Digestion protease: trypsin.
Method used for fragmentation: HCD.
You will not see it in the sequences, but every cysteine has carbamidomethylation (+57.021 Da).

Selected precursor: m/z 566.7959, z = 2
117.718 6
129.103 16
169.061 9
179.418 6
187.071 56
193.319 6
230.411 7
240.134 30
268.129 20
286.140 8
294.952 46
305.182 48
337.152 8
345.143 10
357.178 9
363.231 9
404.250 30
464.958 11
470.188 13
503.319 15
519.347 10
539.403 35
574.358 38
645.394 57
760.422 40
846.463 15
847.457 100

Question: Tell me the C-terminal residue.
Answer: Lysine (K).

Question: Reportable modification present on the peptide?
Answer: Yes, deamidation on N5.

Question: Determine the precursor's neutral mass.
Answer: 1131.577 Da, which is the difference m/z − 1.00728 multiplied by 2.

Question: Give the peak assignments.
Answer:
  847.457 y9
  645.394 y7
  187.071 b2
  305.182 y3
  760.422 y8
  574.358 y6
  404.250 y4
  268.129 b3-H2O
  129.103 y1-H2O
  503.319 y5
  470.188 b5-H2O
  345.143 internal SN[+0.9840]AA
  357.178 internal N[+0.9840]AAV
  169.061 b2-H2O
  286.140 b3

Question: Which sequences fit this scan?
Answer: {"EGVSN[+0.9840]AAVVSAK": "almost certain, 99%"}

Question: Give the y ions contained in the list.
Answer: y3, y4, y5, y6, y7, y8 and y9.

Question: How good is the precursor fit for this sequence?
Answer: Calculation gives m/z 566.7959, hence an error of +0.1 ppm.